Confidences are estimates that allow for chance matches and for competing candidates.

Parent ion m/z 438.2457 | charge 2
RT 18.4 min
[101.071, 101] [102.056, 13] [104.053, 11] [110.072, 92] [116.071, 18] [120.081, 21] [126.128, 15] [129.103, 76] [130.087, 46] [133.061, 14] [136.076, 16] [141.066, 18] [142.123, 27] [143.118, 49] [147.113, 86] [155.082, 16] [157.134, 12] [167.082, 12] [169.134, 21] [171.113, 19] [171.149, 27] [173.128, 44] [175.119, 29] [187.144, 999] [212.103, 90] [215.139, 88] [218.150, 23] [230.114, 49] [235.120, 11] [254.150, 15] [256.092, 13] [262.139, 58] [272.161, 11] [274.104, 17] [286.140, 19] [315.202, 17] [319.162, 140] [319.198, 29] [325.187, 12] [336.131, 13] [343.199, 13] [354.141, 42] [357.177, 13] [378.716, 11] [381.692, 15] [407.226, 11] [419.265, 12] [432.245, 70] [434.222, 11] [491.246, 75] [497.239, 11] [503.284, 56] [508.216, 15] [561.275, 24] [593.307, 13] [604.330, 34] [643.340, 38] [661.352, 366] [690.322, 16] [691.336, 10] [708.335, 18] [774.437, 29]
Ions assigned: 147.11 is y1, 262.14 is y2, 319.16 is y3, 432.25 is y4, 503.28 is y5, 604.33 is y6, 661.35 is y7, 774.44 is y8, 215.14 is b2, 272.16 is b3, 129.10 is y1-H2O, 130.09 is y1-NH3, 643.34 is y7-H2O, 378.72 is y8-H2O++, 254.15 is b3-H2O, 187.14 is a2, 143.12 is LG-CO internal, 171.11 is LG internal, 212.10 is GTA-H2O internal, 230.11 is GTA internal, 286.14 is LGD internal, 343.20 is LGTA internal, 357.18 is ALGD internal
Proposed peptides:
#1 TLGTALGDK	almost certain, 99%
Molecular formula: C37H66N10O14
Bonds covered: 8 of 8
Neutral mass: 874.477 Da
Order taken from the database: none

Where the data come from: The digest was prepared with trypsin. Instrument: Q Exactive HF (fragmentation by HCD).